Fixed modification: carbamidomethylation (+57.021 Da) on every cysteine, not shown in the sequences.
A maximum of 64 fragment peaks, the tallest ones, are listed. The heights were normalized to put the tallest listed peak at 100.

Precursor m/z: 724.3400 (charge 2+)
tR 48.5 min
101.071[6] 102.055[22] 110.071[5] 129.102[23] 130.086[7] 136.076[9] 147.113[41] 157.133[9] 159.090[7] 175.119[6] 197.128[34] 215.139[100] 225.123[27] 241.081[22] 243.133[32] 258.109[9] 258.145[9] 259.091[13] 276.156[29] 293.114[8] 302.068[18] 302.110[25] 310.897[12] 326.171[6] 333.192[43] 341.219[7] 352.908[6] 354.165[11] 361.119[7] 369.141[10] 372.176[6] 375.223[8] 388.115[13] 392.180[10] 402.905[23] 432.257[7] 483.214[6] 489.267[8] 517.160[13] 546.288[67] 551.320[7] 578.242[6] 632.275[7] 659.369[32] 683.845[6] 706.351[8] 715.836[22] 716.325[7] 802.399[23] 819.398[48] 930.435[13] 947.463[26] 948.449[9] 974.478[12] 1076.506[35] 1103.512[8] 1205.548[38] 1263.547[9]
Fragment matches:
- 215.139: a2
- 546.288: y5
- 819.398: y7
- 147.113: y1
- 1205.548: y10
- 1076.506: y9
- 659.369: y6
- 243.133: b2
- 276.156: y2
- 225.123: b2-18
- 947.463: y8
- 129.102: y1-18
- 241.081: int EE-18
- 102.055: a1
- 930.435: y8-17
- 259.091: int EE
- 354.165: b3-18
- 258.145: y2-18
- 258.109: int EQ
- 375.223: y3
- 489.267: y4
- 130.086: y1-17
- 101.071: immonium Q
- 483.214: b4-18
- 372.176: b3
Rank 1: EIEEQCLGNVEK - almost certain, 99%
Modified residues: only the fixed ones | Formula: C59H98N16O24S | Matched intensity: 61% | Bond coverage: 10 of 11 | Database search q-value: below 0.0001 | Precursor neutral mass: 1446.665 Da | Order taken from the database: E1-I2

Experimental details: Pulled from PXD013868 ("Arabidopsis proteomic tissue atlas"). The sample originates from Arabidopsis thaliana. Sample details: strain: Columbia-0; genotype: wild type. enzyme=trypsin. The spectra come from Q Exactive HF, and fragmentation was by HCD.